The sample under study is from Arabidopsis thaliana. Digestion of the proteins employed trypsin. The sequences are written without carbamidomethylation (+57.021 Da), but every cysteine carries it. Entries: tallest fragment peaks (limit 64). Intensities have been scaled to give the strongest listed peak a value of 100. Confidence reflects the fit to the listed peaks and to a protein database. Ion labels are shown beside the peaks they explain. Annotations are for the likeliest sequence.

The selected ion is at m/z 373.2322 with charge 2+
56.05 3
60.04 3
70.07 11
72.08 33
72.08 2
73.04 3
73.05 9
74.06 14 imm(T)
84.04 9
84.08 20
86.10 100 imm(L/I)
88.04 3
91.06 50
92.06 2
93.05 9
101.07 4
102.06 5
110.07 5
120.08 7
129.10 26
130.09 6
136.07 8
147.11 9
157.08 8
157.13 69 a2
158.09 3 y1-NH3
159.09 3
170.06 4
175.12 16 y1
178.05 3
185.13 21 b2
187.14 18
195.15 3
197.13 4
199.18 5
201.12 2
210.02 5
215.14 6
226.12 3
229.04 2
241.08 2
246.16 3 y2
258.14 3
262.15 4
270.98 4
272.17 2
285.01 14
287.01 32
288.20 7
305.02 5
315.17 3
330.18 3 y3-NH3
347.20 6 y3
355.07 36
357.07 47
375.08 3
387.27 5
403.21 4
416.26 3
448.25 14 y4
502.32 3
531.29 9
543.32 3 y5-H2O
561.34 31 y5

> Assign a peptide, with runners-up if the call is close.
#1 AILTTAR [0.90]
#2 ALITTAR [0.05]

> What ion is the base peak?
The identity of the m/z 86.10 peak is imm(L/I): the immonium ion of leucine or isoleucine.

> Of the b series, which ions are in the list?
b2.

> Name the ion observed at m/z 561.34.
It is y5 at m/z 561.34: the last 5 residues (LTTAR), charge 1+.